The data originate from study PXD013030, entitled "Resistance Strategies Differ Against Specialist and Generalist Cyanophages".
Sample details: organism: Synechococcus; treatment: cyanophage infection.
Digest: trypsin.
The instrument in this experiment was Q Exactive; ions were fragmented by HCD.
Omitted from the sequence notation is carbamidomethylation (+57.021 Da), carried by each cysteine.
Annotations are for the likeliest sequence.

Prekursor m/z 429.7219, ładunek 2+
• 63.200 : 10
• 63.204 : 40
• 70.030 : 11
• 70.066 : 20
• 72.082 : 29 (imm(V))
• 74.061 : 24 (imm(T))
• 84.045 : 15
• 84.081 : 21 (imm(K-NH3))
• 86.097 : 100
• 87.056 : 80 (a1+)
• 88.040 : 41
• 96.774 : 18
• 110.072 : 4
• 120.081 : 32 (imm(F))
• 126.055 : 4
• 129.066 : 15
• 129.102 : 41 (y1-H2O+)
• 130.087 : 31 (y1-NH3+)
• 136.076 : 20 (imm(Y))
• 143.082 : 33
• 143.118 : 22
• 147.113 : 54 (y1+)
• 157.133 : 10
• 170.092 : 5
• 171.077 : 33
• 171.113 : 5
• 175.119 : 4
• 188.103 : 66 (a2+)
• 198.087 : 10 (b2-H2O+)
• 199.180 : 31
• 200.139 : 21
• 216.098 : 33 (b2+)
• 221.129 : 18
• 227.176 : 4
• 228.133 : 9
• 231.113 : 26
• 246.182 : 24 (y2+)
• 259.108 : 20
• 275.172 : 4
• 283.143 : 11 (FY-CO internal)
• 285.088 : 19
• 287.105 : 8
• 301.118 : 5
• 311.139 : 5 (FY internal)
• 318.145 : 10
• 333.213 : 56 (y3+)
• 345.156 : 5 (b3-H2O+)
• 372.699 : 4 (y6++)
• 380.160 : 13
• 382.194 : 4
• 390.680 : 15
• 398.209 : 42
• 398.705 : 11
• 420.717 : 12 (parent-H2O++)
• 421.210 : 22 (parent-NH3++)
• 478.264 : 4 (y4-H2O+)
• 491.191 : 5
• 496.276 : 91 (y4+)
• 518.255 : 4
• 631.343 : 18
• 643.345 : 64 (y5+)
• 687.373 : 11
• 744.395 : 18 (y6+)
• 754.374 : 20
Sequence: NTFYSVK
P(correct): 99%
Mods: none
Elemental formula: C40H59N9O12
Calculated mass: 857.4283 Da
Explained intensity: 52%